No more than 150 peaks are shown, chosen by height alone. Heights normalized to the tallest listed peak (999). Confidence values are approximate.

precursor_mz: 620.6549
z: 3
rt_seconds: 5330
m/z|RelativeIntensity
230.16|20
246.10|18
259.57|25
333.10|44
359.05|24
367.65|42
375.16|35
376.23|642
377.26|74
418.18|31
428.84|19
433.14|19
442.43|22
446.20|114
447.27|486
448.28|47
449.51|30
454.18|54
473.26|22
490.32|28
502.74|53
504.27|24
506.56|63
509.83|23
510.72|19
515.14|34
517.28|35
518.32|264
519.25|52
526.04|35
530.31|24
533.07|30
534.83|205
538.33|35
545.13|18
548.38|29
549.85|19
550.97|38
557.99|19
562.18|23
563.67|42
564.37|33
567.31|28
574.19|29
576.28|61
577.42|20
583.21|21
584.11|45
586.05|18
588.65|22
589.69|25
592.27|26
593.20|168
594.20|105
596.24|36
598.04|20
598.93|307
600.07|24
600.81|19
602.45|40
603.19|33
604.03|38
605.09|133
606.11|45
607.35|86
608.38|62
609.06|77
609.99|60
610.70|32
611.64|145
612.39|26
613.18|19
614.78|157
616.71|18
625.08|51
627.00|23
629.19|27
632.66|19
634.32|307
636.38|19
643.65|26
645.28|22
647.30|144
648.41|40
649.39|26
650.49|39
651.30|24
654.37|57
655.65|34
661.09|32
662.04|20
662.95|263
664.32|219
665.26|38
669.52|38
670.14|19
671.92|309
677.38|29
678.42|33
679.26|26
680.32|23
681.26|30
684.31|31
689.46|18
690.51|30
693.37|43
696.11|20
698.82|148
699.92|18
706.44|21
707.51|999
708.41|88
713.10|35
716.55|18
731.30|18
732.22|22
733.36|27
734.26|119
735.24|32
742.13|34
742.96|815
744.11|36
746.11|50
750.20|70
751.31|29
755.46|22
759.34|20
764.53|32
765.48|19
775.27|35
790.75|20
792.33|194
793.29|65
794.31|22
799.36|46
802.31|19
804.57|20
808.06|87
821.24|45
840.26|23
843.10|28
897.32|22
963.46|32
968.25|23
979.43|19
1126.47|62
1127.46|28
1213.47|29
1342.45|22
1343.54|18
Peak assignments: 333.10 = b3, 376.23 = y1, 377.26 = y1 M+1, 446.20 = b4, 447.27 = y2, 448.28 = y2 M+1, 518.32 = y3, 519.25 = y3 M+1, 534.83 = y8 2+, 576.28 = b5-NH3, 577.42 = b5-NH3 M+1, 593.20 = b5, 598.93 = y9 2+, 607.35 = b11 2+, 614.78 = precursor-H2O 3+, 634.32 = y10 2+, 647.30 = y4, 648.41 = y4 M+1, 662.95 = b12-H2O 2+, 664.32 = b6, 665.26 = b6 M+1, 671.92 = b12 2+, 707.51 = b13 2+, 734.26 = y5 or b14-H2O 2+, 742.96 = b14 2+, 792.33 = b7, 793.29 = b7 M+1, 963.46 = b9, 1126.47 = b10, 1127.46 = b10 M+1, 1213.47 = b11
Possible peptides:
  FNALFAQGNYSEAAK[+229.1629] (99%)
PTMs: a TMT 6/10/11-plex tag on K15
Mass error: +0.7 ppm
Share of listed intensity explained: 61%
Bond coverage: 11 of 14
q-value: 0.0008
Source protein: Clathrin heavy chain 1 (CLTC, Q00610)
Position in protein: 368-382
Taxon: Homo sapiens
Neutral mass: 1858.943 Da

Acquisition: The analysed material came from Homo sapiens. Enzyme: trypsin. The instrument was Orbitrap Fusion, and the fragmentation method was CID. Fragments were measured at unit resolution, so match them within 0.5 m/z.